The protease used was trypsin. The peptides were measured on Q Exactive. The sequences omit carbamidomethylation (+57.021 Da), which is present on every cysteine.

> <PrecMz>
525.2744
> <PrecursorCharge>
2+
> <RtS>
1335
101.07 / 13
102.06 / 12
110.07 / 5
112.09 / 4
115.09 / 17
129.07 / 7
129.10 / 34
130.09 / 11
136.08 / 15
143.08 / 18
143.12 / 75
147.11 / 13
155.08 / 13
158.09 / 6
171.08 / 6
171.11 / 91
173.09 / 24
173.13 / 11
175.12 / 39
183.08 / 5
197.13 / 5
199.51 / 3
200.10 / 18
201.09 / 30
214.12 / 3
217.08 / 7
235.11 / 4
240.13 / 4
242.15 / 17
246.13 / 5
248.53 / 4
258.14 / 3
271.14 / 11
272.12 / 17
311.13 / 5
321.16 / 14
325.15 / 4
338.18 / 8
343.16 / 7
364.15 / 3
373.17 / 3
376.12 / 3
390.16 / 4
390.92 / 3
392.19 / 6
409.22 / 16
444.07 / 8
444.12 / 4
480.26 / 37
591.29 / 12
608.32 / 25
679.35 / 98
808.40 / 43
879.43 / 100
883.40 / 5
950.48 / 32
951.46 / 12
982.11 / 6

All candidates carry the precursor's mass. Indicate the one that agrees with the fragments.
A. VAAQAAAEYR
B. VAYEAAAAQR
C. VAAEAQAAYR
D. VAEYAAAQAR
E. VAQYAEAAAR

C (VAAEAQAAYR). Totals of matched b and y ions: 7 for A, 4 for B, 11 for C, 4 for D and 4 for E.

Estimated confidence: almost certain, 99%
Peak assignments: 101.07 (Q immonium) | 102.06 (E immonium) | 112.09 (R-17 immonium) | 115.09 (int(AA-28)) | 136.08 (Y immonium) | 143.08 (int(AA)) | 143.12 (a2) | 158.09 (y1-17) | 171.11 (b2) | 173.09 (int(AE-28)) | 175.12 (y1) | 183.08 (int(AE-18)) | 200.10 (int(AQ)) | 201.09 (int(AE)) | 235.11 (int(AY)) | 242.15 (b3) | 271.14 (int(AQA)) | 272.12 (int(AAE)) | 321.16 (y2-17) | 338.18 (y2) | 343.16 (int(AAEA)) | 392.19 (y3-17) | 409.22 (y3) | 480.26 (y4) | 591.29 (y5-17) | 608.32 (y5) | 679.35 (y6) | 808.40 (y7) | 879.43 (y8) | 950.48 (y9)